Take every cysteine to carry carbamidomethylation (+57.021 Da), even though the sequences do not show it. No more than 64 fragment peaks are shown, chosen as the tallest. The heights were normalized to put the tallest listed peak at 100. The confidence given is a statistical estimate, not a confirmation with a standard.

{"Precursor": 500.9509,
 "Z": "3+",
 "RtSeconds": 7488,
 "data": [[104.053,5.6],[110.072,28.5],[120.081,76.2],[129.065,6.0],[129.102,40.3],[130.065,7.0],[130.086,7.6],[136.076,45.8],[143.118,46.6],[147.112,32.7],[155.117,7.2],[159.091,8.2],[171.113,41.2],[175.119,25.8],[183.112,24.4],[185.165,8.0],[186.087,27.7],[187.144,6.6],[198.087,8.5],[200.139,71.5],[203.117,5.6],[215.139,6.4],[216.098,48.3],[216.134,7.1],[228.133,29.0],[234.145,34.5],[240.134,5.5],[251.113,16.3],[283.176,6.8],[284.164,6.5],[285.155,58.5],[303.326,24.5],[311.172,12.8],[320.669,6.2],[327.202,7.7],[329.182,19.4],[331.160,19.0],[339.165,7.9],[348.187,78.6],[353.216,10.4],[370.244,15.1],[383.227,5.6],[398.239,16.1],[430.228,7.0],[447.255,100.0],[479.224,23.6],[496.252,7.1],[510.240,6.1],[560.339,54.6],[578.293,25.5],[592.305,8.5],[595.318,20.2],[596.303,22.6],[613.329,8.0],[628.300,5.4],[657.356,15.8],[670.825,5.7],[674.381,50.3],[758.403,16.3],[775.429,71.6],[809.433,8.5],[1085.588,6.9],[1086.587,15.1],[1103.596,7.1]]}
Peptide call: VANIGGTITNIVNSK (99%)
Formula: C64H113N19O22
Error: +0.1 ppm
Explained intensity: 69%
Bonds covered: 11 of 14
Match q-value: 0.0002
Stretches of unproven order: V1-A2, G5-T7
What each peak is: 129.102 y1-H2O; 130.086 y1-NH3; 143.118 a2; 147.112 y1; 171.113 b2; 186.087 internal AN; 187.144 internal TI-CO; 198.087 internal TN-H2O; 200.139 internal NI-CO; 215.139 internal TI; 216.098 internal TN; 216.134 y2-H2O; 228.133 internal NI; 234.145 y2; 285.155 b3; 327.202 internal NIV; 329.182 y6-NH3 2+; 331.160 y3-NH3; 348.187 y3; 370.244 a4; 398.239 b4; 430.228 y4-NH3; 447.255 y4; 560.339 y5; 595.318 b7-H2O; 596.303 b7-NH3; 613.329 b7; 657.356 y6-NH3; 674.381 y6; 758.403 y7-NH3; 775.429 y7; 1085.588 y11-H2O; 1103.596 y11

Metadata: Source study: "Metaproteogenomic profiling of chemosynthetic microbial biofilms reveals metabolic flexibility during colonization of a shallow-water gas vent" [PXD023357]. For digestion, trypsin was used.